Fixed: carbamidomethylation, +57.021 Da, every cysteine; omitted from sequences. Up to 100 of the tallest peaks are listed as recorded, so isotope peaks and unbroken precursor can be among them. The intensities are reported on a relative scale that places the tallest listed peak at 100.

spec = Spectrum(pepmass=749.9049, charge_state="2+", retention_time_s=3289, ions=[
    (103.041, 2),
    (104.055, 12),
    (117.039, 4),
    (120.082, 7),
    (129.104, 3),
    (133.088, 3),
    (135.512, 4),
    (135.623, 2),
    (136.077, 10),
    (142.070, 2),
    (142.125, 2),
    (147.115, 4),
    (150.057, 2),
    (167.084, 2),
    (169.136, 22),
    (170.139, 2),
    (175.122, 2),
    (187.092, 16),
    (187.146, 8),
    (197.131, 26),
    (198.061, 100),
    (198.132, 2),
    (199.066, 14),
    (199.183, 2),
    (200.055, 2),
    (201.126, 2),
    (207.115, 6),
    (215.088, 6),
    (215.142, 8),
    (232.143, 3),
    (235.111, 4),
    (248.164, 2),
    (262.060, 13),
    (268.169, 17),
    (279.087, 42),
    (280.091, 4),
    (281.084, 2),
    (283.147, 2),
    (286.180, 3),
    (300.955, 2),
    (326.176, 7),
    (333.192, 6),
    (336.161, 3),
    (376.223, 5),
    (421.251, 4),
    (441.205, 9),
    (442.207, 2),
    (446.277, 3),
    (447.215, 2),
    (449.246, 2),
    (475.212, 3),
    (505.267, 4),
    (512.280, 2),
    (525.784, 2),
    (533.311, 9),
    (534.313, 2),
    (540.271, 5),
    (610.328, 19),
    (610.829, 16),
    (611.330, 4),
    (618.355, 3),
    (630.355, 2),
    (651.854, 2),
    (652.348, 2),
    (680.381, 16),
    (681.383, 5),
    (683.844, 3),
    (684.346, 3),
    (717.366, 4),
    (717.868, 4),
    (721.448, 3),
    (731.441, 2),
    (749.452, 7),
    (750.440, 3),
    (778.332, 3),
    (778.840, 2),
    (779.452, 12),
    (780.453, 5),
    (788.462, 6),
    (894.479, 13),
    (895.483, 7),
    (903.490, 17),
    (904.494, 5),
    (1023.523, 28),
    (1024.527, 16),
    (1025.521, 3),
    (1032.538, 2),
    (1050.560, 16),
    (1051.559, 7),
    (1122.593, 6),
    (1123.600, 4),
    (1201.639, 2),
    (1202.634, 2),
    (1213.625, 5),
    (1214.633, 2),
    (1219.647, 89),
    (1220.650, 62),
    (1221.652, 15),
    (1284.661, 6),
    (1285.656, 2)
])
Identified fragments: y1 (147.115) | y2 (248.164) | y4 (376.223) | y5 (505.267) | y6 (618.355) | y7 (731.441) | y8 (788.462) | y9 (903.490) | y10 (1050.560) | y10^2 (525.784) | y11 (1213.625) | y12 (1284.661) | b2 (215.142) | b3 (286.180) | b4 (449.246) | y1-H2O (129.104) | b2-H2O (197.131) | b3-H2O (268.169) | a2 (187.146) | a4 (421.251) | TAY internal (336.161) | imm(F) (120.082) | imm(Y) (136.077) | y9 isotope (904.494) | y10 isotope (1051.559) | y11 isotope (1214.633) | y12 isotope (1285.656)
Leading candidate: LTAYFN[Deamidated]GLLEGATK
ID confidence: 99%
Other possibilities: none close
PTMs: deamidation on N6
Chemical formula: C69H107N15O22
Calculated monoisotopic mass: 1497.7715 Da
Backbone bonds with an ion: 11 of 13
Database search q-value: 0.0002
From protein: Glyoxalase/bleomycin resistance/extradiol dioxygenase family protein (RAK27_09165, A0AAW9K217)
Protein positions: 96-109
Observed mass: 1497.795 Da

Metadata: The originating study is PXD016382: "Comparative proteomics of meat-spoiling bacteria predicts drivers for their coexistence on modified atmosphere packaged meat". The digest was prepared with trypsin. Which instrument and fragmentation? Q Exactive HF-X and HCD.